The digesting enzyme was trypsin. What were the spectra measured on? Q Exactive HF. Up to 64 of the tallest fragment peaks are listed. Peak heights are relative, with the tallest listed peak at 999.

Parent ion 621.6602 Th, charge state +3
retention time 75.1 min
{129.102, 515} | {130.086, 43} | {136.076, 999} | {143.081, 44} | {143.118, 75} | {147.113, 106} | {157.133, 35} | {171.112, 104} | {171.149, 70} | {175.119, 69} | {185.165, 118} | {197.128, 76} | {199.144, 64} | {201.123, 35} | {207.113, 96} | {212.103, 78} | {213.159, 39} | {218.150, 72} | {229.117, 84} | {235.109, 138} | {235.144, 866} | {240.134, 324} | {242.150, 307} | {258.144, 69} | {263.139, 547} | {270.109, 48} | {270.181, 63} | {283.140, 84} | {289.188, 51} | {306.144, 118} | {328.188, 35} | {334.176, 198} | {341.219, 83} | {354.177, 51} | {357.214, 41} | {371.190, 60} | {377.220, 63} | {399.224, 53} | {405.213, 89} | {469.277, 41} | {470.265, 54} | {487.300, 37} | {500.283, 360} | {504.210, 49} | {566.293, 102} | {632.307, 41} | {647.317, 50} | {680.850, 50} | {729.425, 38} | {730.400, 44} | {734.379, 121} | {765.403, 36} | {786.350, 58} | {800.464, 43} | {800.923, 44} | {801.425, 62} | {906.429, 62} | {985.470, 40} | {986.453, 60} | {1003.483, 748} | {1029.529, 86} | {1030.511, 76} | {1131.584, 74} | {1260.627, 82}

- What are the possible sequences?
  VYAAVVEKPGDSFPNAAK
Est. probability: 99%

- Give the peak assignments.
  136.08,Y immonium
235.14,a2
1003.48,y10
263.14,b2
129.10,y1-H2O
500.28,y5
240.13,internal EK-H2O
242.15,internal AAV
334.18,b3
235.11,internal YA
734.38,y7
306.14,internal YAA
147.11,y1
171.11,internal AV
566.29,y11++
207.11,internal YA-CO
405.21,b4
229.12,internal VE
283.14,internal PNA
341.22,internal AAVV
1260.63,y12
212.10,internal PN
143.12,internal AV-CO
1131.58,y11
218.15,y2
171.15,internal VV-CO
258.14,internal EK
199.14,internal VV
377.22,a4
270.18,internal AVV
801.43,y16++ isotope
906.43,y9
986.45,y10-NH3
470.27,b9-H2O++
399.22,internal AVVE
289.19,y3
354.18,internal PNAA
504.21,internal PGDSF
270.11,internal PGD
143.08,internal AA
800.92,y16++
130.09,y1-NH3
357.21,internal VEK
985.47,y10-H2O
765.40,y15++
328.19,internal VVE
201.12,y2-NH3

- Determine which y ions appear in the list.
  y1, y2, y3, y5, y7, y9, y10, y11, y12, y15 and y16.

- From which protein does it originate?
  Translation elongation factor EF1B beta/delta subunit guanine nucleotide exchange domain-containing protein (LOC100816855, I1M786), residues 39 to 56 (not unique: other genes encoding it, 1).

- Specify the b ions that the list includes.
  b2, b3 and b4.

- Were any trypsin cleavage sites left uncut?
  None present.